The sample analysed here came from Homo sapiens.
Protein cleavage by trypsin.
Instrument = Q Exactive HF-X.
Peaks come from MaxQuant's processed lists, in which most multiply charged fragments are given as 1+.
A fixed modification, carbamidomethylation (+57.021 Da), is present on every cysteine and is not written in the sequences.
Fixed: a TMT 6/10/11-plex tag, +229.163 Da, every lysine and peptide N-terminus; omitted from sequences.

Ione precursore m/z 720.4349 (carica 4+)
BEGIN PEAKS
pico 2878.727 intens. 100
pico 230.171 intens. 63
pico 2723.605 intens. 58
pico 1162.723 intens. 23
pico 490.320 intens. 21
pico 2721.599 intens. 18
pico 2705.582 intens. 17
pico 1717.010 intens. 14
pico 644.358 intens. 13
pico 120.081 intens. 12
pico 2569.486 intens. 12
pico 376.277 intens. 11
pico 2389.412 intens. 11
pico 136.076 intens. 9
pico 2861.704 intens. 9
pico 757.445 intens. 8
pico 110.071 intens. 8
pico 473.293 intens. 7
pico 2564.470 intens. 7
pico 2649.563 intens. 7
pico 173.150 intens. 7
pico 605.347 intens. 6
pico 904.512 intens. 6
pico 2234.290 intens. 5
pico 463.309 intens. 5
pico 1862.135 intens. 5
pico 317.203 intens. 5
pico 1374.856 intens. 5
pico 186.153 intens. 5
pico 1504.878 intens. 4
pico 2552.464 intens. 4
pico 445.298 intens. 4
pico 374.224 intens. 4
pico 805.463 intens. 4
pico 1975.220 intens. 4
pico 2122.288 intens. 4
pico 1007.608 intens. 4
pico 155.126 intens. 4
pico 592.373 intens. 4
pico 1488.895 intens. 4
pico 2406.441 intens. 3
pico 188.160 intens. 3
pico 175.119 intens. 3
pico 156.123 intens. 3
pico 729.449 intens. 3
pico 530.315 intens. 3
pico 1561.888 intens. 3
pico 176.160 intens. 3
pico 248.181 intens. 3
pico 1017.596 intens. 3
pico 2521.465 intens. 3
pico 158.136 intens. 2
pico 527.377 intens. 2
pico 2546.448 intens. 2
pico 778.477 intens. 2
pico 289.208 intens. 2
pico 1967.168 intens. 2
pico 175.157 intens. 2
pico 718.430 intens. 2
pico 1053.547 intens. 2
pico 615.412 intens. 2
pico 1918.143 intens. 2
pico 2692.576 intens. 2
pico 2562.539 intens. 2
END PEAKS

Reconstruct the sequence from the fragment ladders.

Given a precursor m/z of 720.4349 and a charge of 4+, the neutral mass equals 2877.710 Da.

Start at 19.018 (water plus a proton) and follow the y series from the C-terminus:
y1 376.277: +357.259 = K(+229.16)
y2 490.320: +114.043 = N
y3 605.347: +115.027 = D
y4 718.430: +113.083 = L/I
y5 805.463: +87.033 = S
y6 1162.723: +357.260 = K(+229.16)
y? 1504.878: +342.155 = an open gap
y? 1862.135: +357.257 = K(+229.16)
y? 1975.220: +113.085 = L/I
y? 2122.288: +147.068 = F
y? 2406.441: +284.153 = maybe Q + R; order not shown
y? 2562.539: +156.098 = maybe R, or G + V; order not shown
Remainder from the last y ion to MH+: 316.18 = S with the terminal +229.16

Take a proton (1.007) as the start and read the b series from the N-terminus:
b1 317.203: +316.196 = S with the terminal +229.16
b2 374.224: +57.021 = G
b3 473.293: +99.069 = V
b4 530.315: +57.022 = G
b5 644.358: +114.043 = N
b6 757.445: +113.087 = L/I
b7 904.512: +147.067 = F
b8 1017.596: +113.084 = L/I
b9 1374.856: +357.260 = K(+229.16)
b10 1488.895: +114.039 = N
b12 1717.010: +228.115 = maybe D + L/I, or E + V; order not shown
b? 2389.412: +672.402 = an open gap
Going from the last b ion to the whole peptide (MH+ minus water): 471.30 = maybe K(+229.16) + N; order not shown

What the steps support is SGVGNLFLKN[gap 228.115]KSLDNK; they leave the rest open. Each L may be isoleucine.

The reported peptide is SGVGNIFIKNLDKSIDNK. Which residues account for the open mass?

LD weighs 228.111, for the gap of 228.115.
Peptide mass: 2877.710 Da (calculated).

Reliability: 99%
Fragment ions: 120.081 = immonium F, 230.171 = tag ion, 289.208 = a1, 317.203 = b1, 374.224 = b2, 376.277 = y1, 445.298 = a3, 473.293 = b3, 490.320 = y2, 530.315 = b4, 605.347 = y3, 644.358 = b5, 718.430 = y4, 729.449 = a6, 757.445 = b6, 805.463 = y5, 904.512 = b7, 1017.596 = b8, 1162.723 = y6, 1374.856 = b9, 1488.895 = b10, 1504.878 = y9, 1717.010 = b12, 1862.135 = y10, 1975.220 = y11, 2122.288 = y12, 2389.412 = b16, 2406.441 = y15, 2562.539 = y17, 2878.727 = precursor